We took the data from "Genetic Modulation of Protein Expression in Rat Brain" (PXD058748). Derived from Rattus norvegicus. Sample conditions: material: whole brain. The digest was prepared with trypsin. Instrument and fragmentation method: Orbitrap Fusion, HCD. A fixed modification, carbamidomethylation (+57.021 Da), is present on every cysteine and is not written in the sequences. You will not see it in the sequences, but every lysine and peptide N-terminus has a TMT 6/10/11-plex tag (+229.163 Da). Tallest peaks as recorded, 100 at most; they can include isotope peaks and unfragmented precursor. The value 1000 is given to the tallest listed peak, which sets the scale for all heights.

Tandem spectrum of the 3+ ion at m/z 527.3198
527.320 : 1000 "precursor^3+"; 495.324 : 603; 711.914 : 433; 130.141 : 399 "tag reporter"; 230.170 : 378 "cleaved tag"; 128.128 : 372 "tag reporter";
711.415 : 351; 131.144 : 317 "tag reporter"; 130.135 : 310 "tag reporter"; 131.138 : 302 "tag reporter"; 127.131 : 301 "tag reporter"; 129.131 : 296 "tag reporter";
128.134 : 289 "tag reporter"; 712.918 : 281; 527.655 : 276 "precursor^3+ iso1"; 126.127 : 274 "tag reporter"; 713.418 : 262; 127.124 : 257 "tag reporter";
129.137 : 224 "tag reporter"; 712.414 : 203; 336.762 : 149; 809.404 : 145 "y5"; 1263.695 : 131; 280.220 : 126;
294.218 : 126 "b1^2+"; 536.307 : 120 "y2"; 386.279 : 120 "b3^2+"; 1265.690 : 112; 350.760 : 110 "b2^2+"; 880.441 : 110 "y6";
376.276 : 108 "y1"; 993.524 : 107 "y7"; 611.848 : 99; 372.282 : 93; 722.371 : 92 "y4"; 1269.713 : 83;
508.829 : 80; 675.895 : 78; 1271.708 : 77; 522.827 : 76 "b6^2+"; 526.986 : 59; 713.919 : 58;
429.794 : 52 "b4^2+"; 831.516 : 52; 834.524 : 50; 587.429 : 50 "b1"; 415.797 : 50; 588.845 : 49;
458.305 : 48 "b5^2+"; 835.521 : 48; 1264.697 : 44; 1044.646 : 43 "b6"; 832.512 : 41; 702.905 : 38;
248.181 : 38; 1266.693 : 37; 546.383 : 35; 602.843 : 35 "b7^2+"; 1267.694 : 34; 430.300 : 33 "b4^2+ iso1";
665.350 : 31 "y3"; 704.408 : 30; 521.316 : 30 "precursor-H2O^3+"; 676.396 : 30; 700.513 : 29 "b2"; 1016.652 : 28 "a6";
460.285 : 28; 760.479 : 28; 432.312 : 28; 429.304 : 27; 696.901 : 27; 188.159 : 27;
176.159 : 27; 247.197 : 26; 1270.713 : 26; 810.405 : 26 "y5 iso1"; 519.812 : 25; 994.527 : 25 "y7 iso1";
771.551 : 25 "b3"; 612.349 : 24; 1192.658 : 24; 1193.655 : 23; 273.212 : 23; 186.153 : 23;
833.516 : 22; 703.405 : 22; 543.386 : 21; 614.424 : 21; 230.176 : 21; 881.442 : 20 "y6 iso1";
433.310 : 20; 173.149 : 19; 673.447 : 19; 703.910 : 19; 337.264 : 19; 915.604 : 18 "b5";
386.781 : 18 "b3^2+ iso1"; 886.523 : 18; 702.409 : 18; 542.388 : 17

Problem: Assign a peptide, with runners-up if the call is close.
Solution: KLASGECK (almost certain, 99%)